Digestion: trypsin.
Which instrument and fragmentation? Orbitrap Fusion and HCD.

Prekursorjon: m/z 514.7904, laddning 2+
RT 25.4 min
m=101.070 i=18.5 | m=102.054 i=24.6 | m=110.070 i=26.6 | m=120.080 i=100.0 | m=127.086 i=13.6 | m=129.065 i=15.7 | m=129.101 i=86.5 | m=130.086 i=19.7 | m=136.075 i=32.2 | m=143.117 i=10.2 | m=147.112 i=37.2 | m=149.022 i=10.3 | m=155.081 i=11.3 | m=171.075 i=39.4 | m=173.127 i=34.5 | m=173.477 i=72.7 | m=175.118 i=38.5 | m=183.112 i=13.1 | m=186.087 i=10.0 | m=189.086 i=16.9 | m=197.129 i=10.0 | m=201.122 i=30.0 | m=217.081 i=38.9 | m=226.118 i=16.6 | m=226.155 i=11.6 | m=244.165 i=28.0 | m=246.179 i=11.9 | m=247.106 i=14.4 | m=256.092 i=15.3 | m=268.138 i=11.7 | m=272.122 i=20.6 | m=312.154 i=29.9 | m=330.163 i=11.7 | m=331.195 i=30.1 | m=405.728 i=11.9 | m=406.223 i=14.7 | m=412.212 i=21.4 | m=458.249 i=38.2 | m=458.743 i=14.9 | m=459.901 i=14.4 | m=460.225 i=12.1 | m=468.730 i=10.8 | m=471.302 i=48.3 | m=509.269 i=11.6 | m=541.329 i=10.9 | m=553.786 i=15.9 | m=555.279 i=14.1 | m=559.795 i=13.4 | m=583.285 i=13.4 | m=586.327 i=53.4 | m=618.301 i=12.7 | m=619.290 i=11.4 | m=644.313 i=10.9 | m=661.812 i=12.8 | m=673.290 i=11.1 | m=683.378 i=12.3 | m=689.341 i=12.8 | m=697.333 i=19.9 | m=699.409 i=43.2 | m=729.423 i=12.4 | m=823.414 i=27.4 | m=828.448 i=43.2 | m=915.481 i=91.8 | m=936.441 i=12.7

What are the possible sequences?
ISEIDARPK, very high

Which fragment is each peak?
102.05 E immonium, 129.10 y1-H2O, 130.09 y1-NH3, 147.11 y1, 173.13 a2, 183.11 b2-H2O, 201.12 b2, 226.16 y2-H2O, 244.17 y2, 312.15 b3-H2O, 330.16 b3, 405.73 y7-H2O²⁺, 458.25 y8²⁺, 471.30 y4, 586.33 y5, 699.41 y6, 828.45 y7, 915.48 y8

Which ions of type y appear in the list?
y1, y2, y4, y5, y6, y7 and y8.

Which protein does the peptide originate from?
Calphotin-like isoform X1 (ROHU_005577, A0A498NBY8), residues 77 to 85; number of other genes with the same peptide: 1.

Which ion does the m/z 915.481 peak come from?
The signal at m/z 915.481 corresponds to y8, namely the last 8 residues (SEIDARPK), charge 1+.